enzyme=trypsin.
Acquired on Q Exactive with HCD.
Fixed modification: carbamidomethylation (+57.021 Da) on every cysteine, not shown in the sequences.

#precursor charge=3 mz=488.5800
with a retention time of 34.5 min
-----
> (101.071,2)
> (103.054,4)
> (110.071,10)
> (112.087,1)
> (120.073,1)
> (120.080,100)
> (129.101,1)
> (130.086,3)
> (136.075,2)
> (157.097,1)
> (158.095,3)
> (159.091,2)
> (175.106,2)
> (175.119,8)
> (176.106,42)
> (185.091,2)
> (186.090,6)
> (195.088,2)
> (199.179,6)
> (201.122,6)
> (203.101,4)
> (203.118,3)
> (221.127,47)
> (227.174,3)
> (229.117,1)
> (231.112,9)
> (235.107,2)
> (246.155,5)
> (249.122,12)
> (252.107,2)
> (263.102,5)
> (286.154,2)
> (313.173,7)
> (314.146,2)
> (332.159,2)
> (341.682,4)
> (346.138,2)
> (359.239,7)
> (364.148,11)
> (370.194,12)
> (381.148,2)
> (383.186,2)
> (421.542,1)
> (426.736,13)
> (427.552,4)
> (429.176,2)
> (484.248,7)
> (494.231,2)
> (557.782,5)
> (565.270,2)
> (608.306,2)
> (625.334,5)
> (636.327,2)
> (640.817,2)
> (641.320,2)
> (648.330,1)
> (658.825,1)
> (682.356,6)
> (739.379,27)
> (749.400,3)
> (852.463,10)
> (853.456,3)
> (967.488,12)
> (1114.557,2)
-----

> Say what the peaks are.
175.119 y1 +R; 246.155 y2 +A; 359.239 y3 +L; 625.334 y5 +HE; 313.173 y5^2; 682.356 y6 +G; 341.682 y6^2; 739.379 y7 +G; 370.194 y7^2; 852.463 y8 +L; 426.736 y8^2; 967.488 y9 +D; 484.248 y9^2; 1114.557 y10 +F; 557.782 y10^2; 608.306 y11^2 +T; 658.825 y12^2 +T; 249.122 b2 +FT; 231.112 b2-H2O; 332.159 b3-H2O; 221.127 a2; 175.106 int. TT-CO; 185.091 int. TT-H2O; 195.088 int. GH; 201.122 int. DL-CO; 203.101 int. TT; 229.117 int. DL; 235.107 int. FD-CO; 252.107 int. GGH; 263.102 int. FD; 346.138 int. TFD-H2O; 364.148 int. TFD; 381.148 int. GGHE; 110.071 Imm-H; 112.087 Imm-R-NH3; 120.080 Imm-F

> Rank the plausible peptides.
FTTFDLGGHELAR (prob. 99%)

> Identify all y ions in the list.
y1, y2, y3, y5, y6, y7, y8, y9, y10, y11 and y12.

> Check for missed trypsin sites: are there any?
Missed sites: 0.

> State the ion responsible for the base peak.
Identity of m/z 120.080: Imm-F - the immonium ion of phenylalanine.

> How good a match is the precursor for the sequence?
Calculation gives m/z 488.5808, hence an error of -1.6 ppm.